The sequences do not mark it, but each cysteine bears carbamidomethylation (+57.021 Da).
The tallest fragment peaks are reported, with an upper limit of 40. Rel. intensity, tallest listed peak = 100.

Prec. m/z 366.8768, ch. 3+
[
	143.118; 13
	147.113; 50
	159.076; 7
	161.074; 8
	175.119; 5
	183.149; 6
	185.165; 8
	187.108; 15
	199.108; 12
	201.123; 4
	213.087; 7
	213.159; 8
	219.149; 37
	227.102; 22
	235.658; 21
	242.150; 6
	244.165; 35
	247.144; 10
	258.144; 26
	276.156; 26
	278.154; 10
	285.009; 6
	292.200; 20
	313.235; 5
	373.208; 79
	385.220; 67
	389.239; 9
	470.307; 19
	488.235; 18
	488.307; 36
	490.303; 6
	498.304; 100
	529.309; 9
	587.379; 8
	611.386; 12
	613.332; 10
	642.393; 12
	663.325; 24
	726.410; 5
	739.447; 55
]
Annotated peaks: y1 +K at 147.113, y2 +E at 276.156, y3 +P at 373.208, y3++ at 187.108, y4 +D at 488.235, b3 +IRD at 385.220, b4 +L at 498.304, b5 +L at 611.386, b6 +D at 726.410, y2-H2O at 258.144, a4 at 470.307, internal PE-CO at 199.108, internal DP at 213.087, internal PE at 227.102
Peptide candidates: {"IRDLLDPEK": 0.99}
Mods: none; Calculated monoisotopic mass: 1097.6081 Da; Intensity explained: 55%; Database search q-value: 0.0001; Protein: Kinesin heavy chain (unc-116, P34540); Species: Caenorhabditis elegans; Measured neutral mass: 1097.609 Da; Residues the ladder does not order: I1-D3

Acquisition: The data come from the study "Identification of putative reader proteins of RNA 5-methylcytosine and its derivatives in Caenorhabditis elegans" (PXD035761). The specimen is from Caenorhabditis elegans. Sample details: material: whole worm lysate, RNA bait pulldown; time: gravid adult; medium: NGM plates with E. coli HB101. Protease used: trypsin. Instrument = Q Exactive. Charge deconvolution was applied to those fragments whose charge was readable.